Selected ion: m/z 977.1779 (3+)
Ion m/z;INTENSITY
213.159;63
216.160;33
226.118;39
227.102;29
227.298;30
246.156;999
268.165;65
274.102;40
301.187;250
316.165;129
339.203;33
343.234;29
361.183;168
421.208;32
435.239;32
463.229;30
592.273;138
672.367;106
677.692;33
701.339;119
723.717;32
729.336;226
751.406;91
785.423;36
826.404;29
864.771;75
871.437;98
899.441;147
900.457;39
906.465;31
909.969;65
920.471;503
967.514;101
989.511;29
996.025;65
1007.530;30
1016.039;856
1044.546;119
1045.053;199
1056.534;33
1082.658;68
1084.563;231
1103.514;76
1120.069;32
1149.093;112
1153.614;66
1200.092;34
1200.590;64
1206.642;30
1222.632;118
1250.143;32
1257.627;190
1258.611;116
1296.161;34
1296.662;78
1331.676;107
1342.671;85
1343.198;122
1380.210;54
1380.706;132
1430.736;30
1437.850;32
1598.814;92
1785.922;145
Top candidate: AVPAFFEHPGFLDAFTAVARPVIDDAR (confidence 0.90)
PTMs: none; Calculated mass: 2928.4923 Da; Precursor error: +6.7 ppm; Intensity explained: 64%; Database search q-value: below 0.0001; Protein match: Ferrochelatase (hemH, Q1DC34); Location: 161-187
Peak identities: y(2) at 246.156; y(19)^2 at 1016.039; y(25)^3 at 920.471; y(20)^2 at 1084.563; PAFFEH internal at 729.336; y(3) at 361.183; b(8) at 899.441; PAFFE internal at 592.273; y(25)^2 M+1 at 1380.706; PAF internal at 316.165; y(22)^2 at 1222.632; y(21)^2 at 1149.093; y(24)^2 at 1331.676; y(18)^2 at 967.514; y(15)-18 at 1598.814; y(14)^2 at 751.406; b(25)^2 at 1342.671; y(23)^2 M+1 at 1296.662; b(3) at 268.165; b(11) at 1200.590; VI internal at 213.159; y(25)^2 at 1380.210; y(7) at 785.423; y(23)^2 at 1296.161; b(4) at 339.203; y(19)-17^2 at 1007.530

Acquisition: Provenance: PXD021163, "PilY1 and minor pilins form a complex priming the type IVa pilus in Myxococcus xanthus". The sample originates from Myxococcus xanthus DK 1622. The sample was digested using trypsin. The peptides were measured on Q Exactive.